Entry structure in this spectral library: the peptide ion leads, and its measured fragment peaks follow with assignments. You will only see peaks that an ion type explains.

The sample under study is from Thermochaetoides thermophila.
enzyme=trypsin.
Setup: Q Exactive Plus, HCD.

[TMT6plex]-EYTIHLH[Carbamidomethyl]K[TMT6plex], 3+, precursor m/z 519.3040
110.071 100 imm. H
136.075 28 imm. Y
230.169 67 tag ion
285.681 39 y2++
342.223 15 y3++
376.275 64 y1
410.752 18 y4++
437.238 10 b5++
570.355 43 y2
605.311 15 b3-H2O
623.323 50 b3
683.437 12 y3
708.412 11 a4
718.395 12 b4-H2O
736.406 87 b4
873.464 20 b5
Chance of being right: 90%

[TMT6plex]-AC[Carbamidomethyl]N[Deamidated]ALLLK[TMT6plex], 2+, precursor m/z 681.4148
230.169 98 tag ion
273.212 17 a1
301.206 32 b1
376.274 93 y1
461.236 15 b2
489.358 53 y2
576.263 100 b3
602.442 37 y3
647.301 47 b4
672.409 16 p-H2O++
715.528 26 y4
732.390 14 a5
760.384 76 b5
786.563 81 y5
873.468 81 b6
901.595 18 y6
986.552 50 b7
1061.621 30 y7
Chance of being right: 99%

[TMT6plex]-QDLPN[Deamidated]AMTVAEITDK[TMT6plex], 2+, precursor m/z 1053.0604
230.170 49 tag ion
330.233 6 a1
358.228 18 b1
376.274 57 y1
473.254 100 b2
491.301 11 y2
558.343 11 a3
586.338 59 b3
592.348 16 y3
683.391 7 b4
705.433 13 y4
760.397 9 y12++
798.417 66 b5
834.473 9 y5
869.453 9 b6
905.515 18 y6
1000.494 8 b7
1004.581 7 y7
1044.053 15 p-H2O++
1044.555 26 p-NH3++
1101.539 5 b8
1105.626 10 y8
1200.609 5 b9
1236.667 11 y9
1307.705 48 y10
1400.684 9 b11
1422.726 9 y11
1423.733 9 y11 isotope
1519.781 35 y12
1632.855 7 y13
1729.835 7 b14
Chance of being right: 99%